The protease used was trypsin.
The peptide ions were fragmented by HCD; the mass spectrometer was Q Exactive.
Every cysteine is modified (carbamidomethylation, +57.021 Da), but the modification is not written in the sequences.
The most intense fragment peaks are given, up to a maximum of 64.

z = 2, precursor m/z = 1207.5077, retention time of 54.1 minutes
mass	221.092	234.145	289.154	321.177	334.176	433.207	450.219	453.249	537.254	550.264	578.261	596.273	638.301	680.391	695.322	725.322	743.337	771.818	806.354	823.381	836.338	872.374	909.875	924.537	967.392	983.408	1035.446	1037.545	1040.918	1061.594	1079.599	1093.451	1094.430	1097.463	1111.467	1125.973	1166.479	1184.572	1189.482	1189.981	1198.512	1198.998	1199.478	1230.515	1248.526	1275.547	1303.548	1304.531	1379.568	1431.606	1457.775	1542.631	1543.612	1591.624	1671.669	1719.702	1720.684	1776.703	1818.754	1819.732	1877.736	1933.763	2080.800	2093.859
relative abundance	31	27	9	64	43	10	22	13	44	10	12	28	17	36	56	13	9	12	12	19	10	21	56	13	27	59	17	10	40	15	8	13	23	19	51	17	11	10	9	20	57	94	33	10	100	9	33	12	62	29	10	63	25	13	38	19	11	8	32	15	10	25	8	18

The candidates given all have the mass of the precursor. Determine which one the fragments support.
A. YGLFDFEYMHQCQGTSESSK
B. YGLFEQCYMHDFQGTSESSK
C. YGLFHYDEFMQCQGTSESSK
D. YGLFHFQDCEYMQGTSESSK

Pick A, YGLFDFEYMHQCQGTSESSK.

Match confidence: 0.99
Matched peaks: 221.092 [b2+] | 234.145 [y2+] | 321.177 [y3+] | 334.176 [b3+] | 433.207 [internal GLFD] | 450.219 [y4+] | 537.254 [y5+] | 578.261 [b5-H2O+] | 596.273 [b5+] | 638.301 [y6+] | 695.322 [y7+] | 725.322 [b6-H2O+] | 743.337 [b6+] | 771.818 [y13++] | 806.354 [y8-NH3+] | 823.381 [y8+] | 836.338 [y14++] | 872.374 [b7+] | 909.875 [y15++] | 967.392 [y16++] | 983.408 [y9+] | 1035.446 [b8+] | 1040.918 [y17++] | 1093.451 [y10-H2O+] | 1094.430 [y10-NH3+] | 1097.463 [y18++] | 1111.467 [y10+] | 1125.973 [y19++] | 1166.479 [b9+] | 1198.512 [prec-H2O++] | 1198.998 [prec-NH3++] | 1230.515 [y11-H2O+] | 1248.526 [y11+] | 1275.547 [a10+] | 1303.548 [b10+] | 1379.568 [y12+] | 1431.606 [b11+] | 1542.631 [y13+] | 1591.624 [b12+] | 1671.669 [y14+] | 1719.702 [b13+] | 1776.703 [b14+] | 1818.754 [y15+] | 1877.736 [b15+] | 1933.763 [y16+] | 2093.859 [b17+]